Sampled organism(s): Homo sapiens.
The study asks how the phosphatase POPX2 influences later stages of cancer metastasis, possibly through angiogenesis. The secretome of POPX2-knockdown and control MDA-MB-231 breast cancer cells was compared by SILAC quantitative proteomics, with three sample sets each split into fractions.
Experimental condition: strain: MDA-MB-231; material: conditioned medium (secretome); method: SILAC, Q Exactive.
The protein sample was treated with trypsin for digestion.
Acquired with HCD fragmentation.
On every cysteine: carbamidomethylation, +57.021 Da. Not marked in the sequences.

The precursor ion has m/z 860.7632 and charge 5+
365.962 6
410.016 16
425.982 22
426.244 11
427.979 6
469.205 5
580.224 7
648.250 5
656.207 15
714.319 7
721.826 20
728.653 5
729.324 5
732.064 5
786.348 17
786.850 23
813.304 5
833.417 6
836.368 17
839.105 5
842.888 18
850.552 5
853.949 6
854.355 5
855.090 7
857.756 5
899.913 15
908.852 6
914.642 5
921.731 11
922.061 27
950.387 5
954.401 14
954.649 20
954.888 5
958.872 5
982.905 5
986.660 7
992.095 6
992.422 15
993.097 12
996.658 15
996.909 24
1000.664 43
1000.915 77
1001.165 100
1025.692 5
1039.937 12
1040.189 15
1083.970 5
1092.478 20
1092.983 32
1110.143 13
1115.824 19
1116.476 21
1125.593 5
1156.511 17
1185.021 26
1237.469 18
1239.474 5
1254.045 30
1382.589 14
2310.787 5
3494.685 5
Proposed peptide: GSGVGECGDHPCLPNPCHGGAPCQNLEAGRFHCQCPPGR
Match confidence: good, 90%
Modified residues: only the fixed ones | Precursor error: -2.0 ppm | Share of listed intensity explained: 29% | Taxon: Homo sapiens | Measured neutral mass: 4298.780 Da
Fragment assignments:
  426.244 y4
  469.205 b6-H2O
  721.826 y12²⁺
  728.653 y18³⁺
  786.348 y13²⁺
  786.850 y13²⁺ M+1
  842.888 y14²⁺
  899.913 y15²⁺
  921.731 y24³⁺
  922.061 y24³⁺ M+1
  992.095 y26³⁺
  992.422 y26³⁺ M+1
  1083.970 y18-NH3²⁺
  1092.478 y18²⁺
  1092.983 y18²⁺ M+1
  1156.511 y20²⁺
  1185.021 y21²⁺